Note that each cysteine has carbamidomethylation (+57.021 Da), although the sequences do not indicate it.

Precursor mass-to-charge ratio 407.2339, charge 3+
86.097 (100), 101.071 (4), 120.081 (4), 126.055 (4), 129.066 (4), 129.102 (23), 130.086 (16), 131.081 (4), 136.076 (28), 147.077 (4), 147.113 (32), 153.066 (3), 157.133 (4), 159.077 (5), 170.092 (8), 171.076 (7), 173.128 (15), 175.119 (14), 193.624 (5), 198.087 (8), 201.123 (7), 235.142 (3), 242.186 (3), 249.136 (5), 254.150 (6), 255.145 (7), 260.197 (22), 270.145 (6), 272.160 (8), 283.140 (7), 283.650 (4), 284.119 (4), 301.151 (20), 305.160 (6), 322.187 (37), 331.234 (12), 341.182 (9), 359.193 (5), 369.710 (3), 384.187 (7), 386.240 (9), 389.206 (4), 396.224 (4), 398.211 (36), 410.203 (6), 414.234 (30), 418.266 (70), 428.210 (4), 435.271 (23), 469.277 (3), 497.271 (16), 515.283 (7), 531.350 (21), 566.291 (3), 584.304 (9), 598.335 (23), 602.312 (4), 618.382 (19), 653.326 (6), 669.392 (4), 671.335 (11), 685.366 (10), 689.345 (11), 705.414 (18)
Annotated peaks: 147.113 y1 +K | 260.197 y2 +I | 331.234 y3 +A | 418.266 y4 +S | 531.350 y5 +I | 618.382 y6 +S | 705.414 y7 +S | 301.151 b3 +KGD | 414.234 b4 +L | 515.283 b5 +T | 602.312 b6 +S | 689.345 b7 +S | 129.102 y1-H2O | 130.086 y1-NH3 | 242.186 y2-H2O | 201.123 y4-NH3++ | 283.140 b3-H2O | 396.224 b4-H2O | 497.271 b5-H2O | 249.136 b5-H2O++ | 584.304 b6-H2O | 671.335 b7-H2O | 386.240 a4 | 131.081 SA-CO internal | 159.077 SA internal | 254.150 ISA-H2O internal | 272.160 ISA internal | 359.193 SISA internal | 86.097 L/I immonium
Best candidate: KGDLTSSISAIK
Assignment confidence: 99%
Modified residues: none; Elemental formula: C52H94N14O19; Mass error: -1.7 ppm; Matched intensity: 61%; Bond coverage: 9 of 11; Taxon: Segatella baroniae

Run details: Biological source: Segatella baroniae B14. Experimental condition: strain: B14; material: cells; medium: M2-B. Protease: trypsin. Mass spectrometer: Q Exactive HF. Fragmentation method: HCD.